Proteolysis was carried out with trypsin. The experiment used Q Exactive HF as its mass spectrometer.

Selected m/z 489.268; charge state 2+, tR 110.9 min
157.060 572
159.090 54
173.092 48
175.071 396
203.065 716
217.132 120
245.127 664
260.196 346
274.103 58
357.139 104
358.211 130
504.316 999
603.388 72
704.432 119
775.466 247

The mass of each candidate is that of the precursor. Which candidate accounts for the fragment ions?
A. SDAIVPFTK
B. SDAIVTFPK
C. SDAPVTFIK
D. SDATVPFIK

Option D: SDATVPFIK.

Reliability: 0.99
Assigned peaks:
m/z 260.196: y2
m/z 504.316: y4
m/z 603.388: y5
m/z 704.432: y6
m/z 775.466: y7
m/z 203.065: b2
m/z 274.103: b3
m/z 357.139: b4-H2O
m/z 175.071: a2
m/z 173.092: int(AT)
m/z 217.132: int(PF-CO)
m/z 245.127: int(PF)
m/z 358.211: int(PFI)